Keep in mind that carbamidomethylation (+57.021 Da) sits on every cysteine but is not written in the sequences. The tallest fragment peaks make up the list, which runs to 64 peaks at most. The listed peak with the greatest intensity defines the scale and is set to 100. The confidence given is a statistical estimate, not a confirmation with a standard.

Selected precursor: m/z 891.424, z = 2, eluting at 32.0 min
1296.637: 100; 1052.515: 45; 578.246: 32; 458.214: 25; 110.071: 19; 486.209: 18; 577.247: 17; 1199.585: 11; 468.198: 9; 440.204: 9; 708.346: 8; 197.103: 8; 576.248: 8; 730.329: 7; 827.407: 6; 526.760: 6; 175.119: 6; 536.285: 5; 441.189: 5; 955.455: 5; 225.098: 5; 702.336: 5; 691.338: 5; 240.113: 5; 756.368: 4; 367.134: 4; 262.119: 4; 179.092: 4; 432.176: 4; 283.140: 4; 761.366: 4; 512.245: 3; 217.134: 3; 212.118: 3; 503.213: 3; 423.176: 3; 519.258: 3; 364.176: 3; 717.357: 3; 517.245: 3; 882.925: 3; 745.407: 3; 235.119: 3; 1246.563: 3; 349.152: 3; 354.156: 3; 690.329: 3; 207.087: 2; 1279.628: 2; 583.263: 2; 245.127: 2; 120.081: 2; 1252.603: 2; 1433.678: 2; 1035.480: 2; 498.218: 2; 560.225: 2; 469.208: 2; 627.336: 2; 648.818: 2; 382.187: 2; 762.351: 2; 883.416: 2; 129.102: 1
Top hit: FNSHPFPGAAGYPTYR - 99%
Modifications: none; Chemical formula: C84H112N22O22; Monoisotopic mass: 1780.8322 Da; Intensity explained: 69%; Bond coverage: 9 of 15; Precursor neutral mass: 1780.833 Da; Order not shown by the fragments: F1-N2, P7-A9, G11-Y12, P13-Y15
What each peak is:
1296.637: 100 = y12+; 1052.515: 45 = y10+; 578.246: 32 = ?; 458.214: 25 = a4+; 110.071: 19 = imm(H); 486.209: 18 = b4+; 577.247: 17 = ?; 1199.585: 11 = y11+; 468.198: 9 = b4-H2O+; 440.204: 9 = ?; 708.346: 8 = y13-H2O++; 197.103: 8 = int(SH-CO); 576.248: 8 = ?; 730.329: 7 = b6+; 827.407: 6 = y7+; 526.760: 6 = y10++; 175.119: 6 = y1+; 536.285: 5 = y4+; 441.189: 5 = ?; 955.455: 5 = ?; 225.098: 5 = int(SH); 702.336: 5 = a6+; 691.338: 5 = ?; 240.113: 5 = ?; 756.368: 4 = y6+; 367.134: 4 = ?; 262.119: 4 = b2+; 179.092: 4 = ?; 432.176: 4 = ?; 283.140: 4 = ?; 761.366: 4 = ?; 512.245: 3 = ?; 217.134: 3 = int(PF-CO); 212.118: 3 = ?; 503.213: 3 = ?; 423.176: 3 = ?; 519.258: 3 = y4-NH3+; 364.176: 3 = ?; 717.357: 3 = y13++; 517.245: 3 = ?; 882.925: 3 = ?; 745.407: 3 = ?; 235.119: 3 = int(HP); 1246.563: 3 = b12+; 349.152: 3 = b3+; 354.156: 3 = ?; 690.329: 3 = ?; 207.087: 2 = int(SH-H2O); 1279.628: 2 = ?; 583.263: 2 = b5+; 245.127: 2 = int(PF); 120.081: 2 = imm(F); 1252.603: 2 = ?; 1433.678: 2 = y13+; 1035.480: 2 = y10-NH3+; 498.218: 2 = ?; 560.225: 2 = ?; 469.208: 2 = ?; 627.336: 2 = ?; 648.818: 2 = y12++; 382.187: 2 = int(HPF); 762.351: 2 = ?; 883.416: 2 = ?; 129.102: 1 = ?

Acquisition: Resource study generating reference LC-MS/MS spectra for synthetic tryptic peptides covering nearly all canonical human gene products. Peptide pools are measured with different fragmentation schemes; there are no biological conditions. Sample details: run type: standard. Fragmented using HCD. The peptides are synthetic standards.